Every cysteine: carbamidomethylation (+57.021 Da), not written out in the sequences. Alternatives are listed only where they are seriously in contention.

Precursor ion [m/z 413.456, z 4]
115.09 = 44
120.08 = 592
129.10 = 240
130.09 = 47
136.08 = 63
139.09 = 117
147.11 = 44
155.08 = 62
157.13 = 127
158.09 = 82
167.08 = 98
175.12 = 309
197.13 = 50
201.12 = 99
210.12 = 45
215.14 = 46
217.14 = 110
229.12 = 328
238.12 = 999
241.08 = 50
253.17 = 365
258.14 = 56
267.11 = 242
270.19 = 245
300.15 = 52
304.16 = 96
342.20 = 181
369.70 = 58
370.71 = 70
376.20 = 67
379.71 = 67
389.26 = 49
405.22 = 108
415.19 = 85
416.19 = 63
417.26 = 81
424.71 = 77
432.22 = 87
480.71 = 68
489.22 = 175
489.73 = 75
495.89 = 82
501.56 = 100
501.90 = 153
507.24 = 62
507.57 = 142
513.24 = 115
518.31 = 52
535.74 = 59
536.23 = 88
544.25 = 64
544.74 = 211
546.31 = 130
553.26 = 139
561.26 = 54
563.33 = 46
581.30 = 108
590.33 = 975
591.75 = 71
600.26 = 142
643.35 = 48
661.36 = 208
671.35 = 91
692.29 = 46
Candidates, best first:
1) LRFEQERMEQER: confident
Modified residues: none
Theoretical neutral mass: 1649.7944 Da
Matched intensity: 32%
Cleavages seen: 9 of 11
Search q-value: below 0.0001
Species: Homo sapiens
Order not fixed by the main ion series: Q5-E6, R7-M8
Assignments: F immonium (120.08); y1-NH3 (158.09); y1 (175.12); b2-NH3 (253.17); b2 (270.19); y2 (304.16); a3 (389.26); y3-NH3 (415.19); y6-NH3^2 (416.19); b3 (417.26); y6^2 (424.71); y3 (432.22); y7-NH3^2 (480.71); y11^3 (513.24); a4 (518.31); y8-NH3^2 (544.74); b4 (546.31); y8^2 (553.26); y4 (561.26)

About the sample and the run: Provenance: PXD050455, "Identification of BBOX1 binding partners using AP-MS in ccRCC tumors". The sample is from Homo sapiens. The sample: material: cell-derived xenograft tumor; extract: HA-agarose immunoprecipitate, tryptic digest. Protease: trypsin. The peptide ions were fragmented by HCD; the mass spectrometer was Q Exactive HF.